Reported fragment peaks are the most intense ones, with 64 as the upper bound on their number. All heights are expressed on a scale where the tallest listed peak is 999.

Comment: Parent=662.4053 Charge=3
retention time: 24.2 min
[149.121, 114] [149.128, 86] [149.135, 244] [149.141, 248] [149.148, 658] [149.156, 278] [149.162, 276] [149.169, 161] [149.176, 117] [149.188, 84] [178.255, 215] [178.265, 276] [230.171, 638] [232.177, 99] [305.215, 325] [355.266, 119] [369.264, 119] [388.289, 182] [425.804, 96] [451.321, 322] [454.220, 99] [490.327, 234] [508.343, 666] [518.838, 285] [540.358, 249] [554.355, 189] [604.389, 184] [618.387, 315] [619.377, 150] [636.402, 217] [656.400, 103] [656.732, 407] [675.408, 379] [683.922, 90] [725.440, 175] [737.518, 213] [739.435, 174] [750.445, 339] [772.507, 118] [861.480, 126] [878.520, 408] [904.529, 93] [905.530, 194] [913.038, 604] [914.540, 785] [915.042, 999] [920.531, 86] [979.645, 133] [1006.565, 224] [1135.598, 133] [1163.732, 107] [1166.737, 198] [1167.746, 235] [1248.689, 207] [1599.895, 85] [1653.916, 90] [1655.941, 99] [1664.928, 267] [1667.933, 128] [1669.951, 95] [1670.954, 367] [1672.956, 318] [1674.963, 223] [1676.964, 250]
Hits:
1) (+304.21)-K(+304.21)IEGAQNQGK(+304.21) (almost certain)
Modified residues: a TMTpro tag on the N-terminus, a TMTpro tag on K1 and a TMTpro tag on K10
Monoisotopic mass: 1984.1887 Da
Precursor mass error: +2.7 ppm
Species: Mus musculus
Ion assignments: y_2+ at 508.34, precursor-NH3+++ at 656.73, b_7++ at 675.41, y_4+ at 750.45, intact tag at 305.22, y_1+ at 451.32, b_6++ at 618.39, b_4++ at 518.84, b_3++ at 490.33, y_7+ at 1006.57, y_3+ at 636.40, b_1+ at 737.52, y_9+ at 1248.69, b_5++ at 554.36, b_8++ at 739.44, y_3-NH3+ at 619.38, b_3+ at 979.65, y_8+ at 1135.60, y_5-NH3+ at 861.48, b_1++ at 369.26, precursor-H2O+++ at 656.40, b_2++ at 425.80

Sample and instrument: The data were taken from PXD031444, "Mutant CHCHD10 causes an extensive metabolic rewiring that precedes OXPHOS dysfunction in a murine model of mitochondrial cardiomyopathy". Sampled organism(s): Mus musculus. The study asks how mutant CHCHD10 drives metabolic rewiring and the mitochondrial integrated stress response in the heart before bioenergetic failure. Heart tissue from CHCHD10 knock-in mutant mice and wild-type controls was profiled by proteomics. Sample details: material: heart. Cleavage enzyme: trypsin. The spectra come from Orbitrap Fusion Lumos, and fragmentation was by HCD.